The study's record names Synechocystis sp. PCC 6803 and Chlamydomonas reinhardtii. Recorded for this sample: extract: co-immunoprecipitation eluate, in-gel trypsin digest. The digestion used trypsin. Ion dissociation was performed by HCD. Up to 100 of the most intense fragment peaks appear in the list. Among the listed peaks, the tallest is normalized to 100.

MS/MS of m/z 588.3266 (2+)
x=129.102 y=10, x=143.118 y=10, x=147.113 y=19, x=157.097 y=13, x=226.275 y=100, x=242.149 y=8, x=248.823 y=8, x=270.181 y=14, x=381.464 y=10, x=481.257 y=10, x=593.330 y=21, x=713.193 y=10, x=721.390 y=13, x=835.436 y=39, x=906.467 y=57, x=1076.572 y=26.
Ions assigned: 147.113 y1 +K | 593.330 y5 | 721.390 y6 +Q | 835.436 y7 +N | 906.467 y8 +A | 1076.572 y10 +GL | 157.097 b2 +VG | 270.181 b3 +L | 129.102 a2 | 242.149 int GLA
Top hit: VGLANQTTMLK (99%)
Mods: none | Chemical formula: C50H90N14O16S | Theoretical neutral mass: 1174.6380 Da | Precursor error: +0.6 ppm | Bond coverage: 7 of 10 | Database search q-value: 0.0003 | Protein: 4-hydroxy-3-methylbut-2-enyl diphosphate reductase (CHLRE_08g372950v5, A8JEV9) | Residues: 288-298 | Species: Chlamydomonas reinhardtii | Order not shown by the fragments: T7-L10